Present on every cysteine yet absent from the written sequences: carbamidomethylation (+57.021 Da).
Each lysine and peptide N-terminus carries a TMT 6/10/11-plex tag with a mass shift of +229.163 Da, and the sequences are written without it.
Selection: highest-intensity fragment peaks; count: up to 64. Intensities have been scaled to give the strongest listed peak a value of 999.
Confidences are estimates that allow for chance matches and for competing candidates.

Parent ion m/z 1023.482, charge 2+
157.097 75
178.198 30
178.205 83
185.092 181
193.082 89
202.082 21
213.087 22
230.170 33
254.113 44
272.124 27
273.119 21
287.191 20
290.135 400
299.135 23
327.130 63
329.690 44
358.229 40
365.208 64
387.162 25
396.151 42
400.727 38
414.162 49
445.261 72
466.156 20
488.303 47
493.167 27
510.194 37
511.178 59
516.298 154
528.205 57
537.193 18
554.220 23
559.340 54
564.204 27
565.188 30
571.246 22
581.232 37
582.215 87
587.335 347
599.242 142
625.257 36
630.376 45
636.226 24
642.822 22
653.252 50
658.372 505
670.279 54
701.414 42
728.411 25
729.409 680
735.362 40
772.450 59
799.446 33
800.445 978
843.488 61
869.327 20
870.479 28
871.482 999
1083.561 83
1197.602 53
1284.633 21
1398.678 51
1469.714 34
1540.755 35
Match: GASAAAAAAPDNSNAASEPSS
Estimated confidence: confident
PTMs: only the fixed ones; Elemental formula: C79[13C]4H133N24[15N]O35; Matched intensity: 84%; Taxon: Mus musculus; Residues the ladder does not order: P10-D11, S17-E18
Labelled peaks:
157.097 75 internal-PS-CO
178.198 30 n/a
178.205 83 n/a
185.092 181 internal-PS
193.082 89 y2
202.082 21 internal-NS
213.087 22 internal-PD
230.170 33 tag ion
254.113 44 n/a
272.124 27 y3-H2O
273.119 21 internal-SNA
287.191 20 b1
290.135 400 y3
299.135 23 n/a
327.130 63 internal-PDN
329.690 44 n/a
358.229 40 b2
365.208 64 n/a
387.162 25 internal-NSNA
396.151 42 n/a
400.727 38 n/a
414.162 49 internal-PDNS
445.261 72 b3
466.156 20 n/a
488.303 47 a4
493.167 27 n/a
510.194 37 n/a
511.178 59 n/a
516.298 154 b4
528.205 57 internal-PDNSN
537.193 18 n/a
554.220 23 n/a
559.340 54 a5
564.204 27 n/a
565.188 30 n/a
571.246 22 n/a
581.232 37 n/a
582.215 87 n/a
587.335 347 b5
599.242 142 internal-PDNSNA
625.257 36 n/a
630.376 45 a6
636.226 24 n/a
642.822 22 n/a
653.252 50 n/a
658.372 505 b6
670.279 54 n/a
701.414 42 a7
728.411 25 n/a
729.409 680 b7
735.362 40 n/a
772.450 59 a8
799.446 33 n/a
800.445 978 b8
843.488 61 a9
869.327 20 n/a
870.479 28 n/a
871.482 999 b9
1083.561 83 b11
1197.602 53 b12
1284.633 21 b13
1398.678 51 b14
1469.714 34 b15
1540.755 35 b16

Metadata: The sample originates from Mus musculus. Experimental condition: run type: fraction series; material: liver; genotype: Hlcs floxed; time: 24 h fasted; tmt mix: eGFP-injected control and iCre-injected Hlcs liver knockout; fraction: 13. Enzyme: trypsin. Instrument = Orbitrap Fusion Lumos; fragmentation = HCD.